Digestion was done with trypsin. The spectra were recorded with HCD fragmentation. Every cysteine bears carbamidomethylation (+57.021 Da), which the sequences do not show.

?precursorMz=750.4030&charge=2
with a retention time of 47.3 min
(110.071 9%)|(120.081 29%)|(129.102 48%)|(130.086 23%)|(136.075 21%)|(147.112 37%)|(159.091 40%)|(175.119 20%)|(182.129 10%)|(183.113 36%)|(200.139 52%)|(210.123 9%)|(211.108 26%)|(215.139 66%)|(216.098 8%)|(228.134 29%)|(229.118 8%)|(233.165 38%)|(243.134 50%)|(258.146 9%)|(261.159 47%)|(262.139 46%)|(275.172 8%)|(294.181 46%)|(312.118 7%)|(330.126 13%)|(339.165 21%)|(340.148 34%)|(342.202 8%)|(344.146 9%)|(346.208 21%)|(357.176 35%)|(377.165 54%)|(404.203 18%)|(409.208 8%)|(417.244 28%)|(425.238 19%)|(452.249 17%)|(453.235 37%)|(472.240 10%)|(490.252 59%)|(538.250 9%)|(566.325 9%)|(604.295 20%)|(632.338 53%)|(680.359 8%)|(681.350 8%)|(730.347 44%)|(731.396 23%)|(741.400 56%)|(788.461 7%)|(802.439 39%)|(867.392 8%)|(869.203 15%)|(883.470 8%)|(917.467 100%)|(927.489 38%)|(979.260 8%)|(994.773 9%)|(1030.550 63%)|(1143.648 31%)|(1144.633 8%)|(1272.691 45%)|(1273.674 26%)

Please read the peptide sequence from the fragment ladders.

The precursor's neutral mass is 1498.791 Da, given m/z 750.4030 and charge 2+.

y series, C-terminal residue first, counted from water plus a proton (19.018):
y1 147.112: +128.094 = K
y2 275.172: +128.060 = Q
y3 346.208: +71.036 = A
y4 417.244: +71.036 = A
y6 632.338: +215.094 = possibly N + T, or Q + S
y7 731.396: +99.058 = V
y8 802.439: +71.043 = A
y9 917.467: +115.028 = D
y10 1030.550: +113.083 = L/I
y11 1143.648: +113.098 = L/I
y12 1272.691: +129.043 = E
Between the last y ion and the whole peptide (MH+): 227.11 = possibly L/I + N, or Q + V

The b series goes from the N-terminus, and its starting value is a proton (1.007):
b2 228.134: +227.127 = possibly A + R, or L/I + N, or Q + V
b3 357.176: +129.042 = E

Reading, N- to C-terminus: [gap 227.127]ELLDAV[gap 215.094]AAQK (unresolved stretches are given as masses). Each L may be isoleucine.

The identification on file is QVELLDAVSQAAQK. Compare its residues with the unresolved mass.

QV weighs 227.127, for the gap of 227.127.
SQ weighs 215.091, for the gap of 215.094.
Total: 1498.799 Da calculated, 1498.791 Da from the precursor.

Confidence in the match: probable
Explained peaks:
129.102 → y1-H2O
130.086 → y1-NH3
147.112 → y1
200.139 → a2
210.123 → b2-H2O
211.108 → b2-NH3
215.139 → int EL-CO
216.098 → int SQ
228.134 → b2
229.118 → int VE
243.134 → int EL
258.146 → y2-NH3
275.172 → y2
339.165 → b3-H2O
340.148 → b3-NH3
342.202 → int VEL
346.208 → y3
357.176 → b3
417.244 → y4
452.249 → b4-H2O
453.235 → b4-NH3
566.325 → b5-NH3
632.338 → y6
680.359 → b6-H2O
681.350 → b6-NH3
731.396 → y7
741.400 → parent-H2O++
802.439 → y8
917.467 → y9
1030.550 → y10
1143.648 → y11
1272.691 → y12